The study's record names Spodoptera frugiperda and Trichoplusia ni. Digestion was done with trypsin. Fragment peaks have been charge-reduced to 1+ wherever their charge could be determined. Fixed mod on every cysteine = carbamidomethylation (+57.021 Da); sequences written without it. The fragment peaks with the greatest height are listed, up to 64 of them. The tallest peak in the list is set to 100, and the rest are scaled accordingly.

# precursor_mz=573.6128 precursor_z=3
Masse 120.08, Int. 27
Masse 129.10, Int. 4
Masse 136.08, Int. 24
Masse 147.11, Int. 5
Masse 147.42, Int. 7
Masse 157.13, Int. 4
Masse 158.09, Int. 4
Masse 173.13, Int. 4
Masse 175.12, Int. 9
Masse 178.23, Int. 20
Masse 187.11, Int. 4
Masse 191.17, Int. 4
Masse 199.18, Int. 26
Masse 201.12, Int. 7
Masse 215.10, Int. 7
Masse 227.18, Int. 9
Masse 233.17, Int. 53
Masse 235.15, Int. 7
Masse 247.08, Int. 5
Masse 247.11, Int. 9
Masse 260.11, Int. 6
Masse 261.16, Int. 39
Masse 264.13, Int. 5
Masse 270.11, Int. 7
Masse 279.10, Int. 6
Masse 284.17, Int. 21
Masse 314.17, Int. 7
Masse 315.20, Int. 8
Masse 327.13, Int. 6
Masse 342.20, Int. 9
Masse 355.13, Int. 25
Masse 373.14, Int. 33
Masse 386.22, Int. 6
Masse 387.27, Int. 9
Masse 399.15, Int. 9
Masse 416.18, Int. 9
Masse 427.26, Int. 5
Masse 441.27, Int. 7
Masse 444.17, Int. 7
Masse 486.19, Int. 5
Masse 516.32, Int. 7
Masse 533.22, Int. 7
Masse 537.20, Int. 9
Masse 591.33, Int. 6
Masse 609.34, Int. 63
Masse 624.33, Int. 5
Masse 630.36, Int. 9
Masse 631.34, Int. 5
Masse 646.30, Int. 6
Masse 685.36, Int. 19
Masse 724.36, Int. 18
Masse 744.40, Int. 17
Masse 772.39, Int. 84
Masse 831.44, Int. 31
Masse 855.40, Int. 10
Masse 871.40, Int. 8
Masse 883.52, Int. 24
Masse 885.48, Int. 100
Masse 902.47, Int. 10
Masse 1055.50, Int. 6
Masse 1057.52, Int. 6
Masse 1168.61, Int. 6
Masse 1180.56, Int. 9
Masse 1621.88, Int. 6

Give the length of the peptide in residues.
It has 14 residues.

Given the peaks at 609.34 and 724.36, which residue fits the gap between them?
Peak-to-peak difference 115.02; matches aspartate (D), residue mass 115.03.

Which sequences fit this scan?
QYMQLAIM[Oxidation]DPLDHK (0.99)

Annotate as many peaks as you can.
  129.10 y1-H2O
  136.08 Y immonium
  147.11 y1
  264.13 a2
  284.17 y2
  533.22 b4-H2O
  591.33 y5-H2O
  609.34 y5
  646.30 b5-H2O
  724.36 y6
  871.40 y7
  1168.61 y10

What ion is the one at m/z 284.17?
Ion: y2. m/z: 284.17. Corresponds to the last 2 residues (HK), charge 1+.

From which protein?
6-pyruvoyl tetrahydrobiopterin synthase (LOC113501683, A0A7E5WE04, Trichoplusia ni), residues 73 to 86.

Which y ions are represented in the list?
y1, y2, y5, y6, y7 and y10.

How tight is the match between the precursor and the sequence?
The theoretical m/z is 573.6129, which gives an error of -0.1 ppm.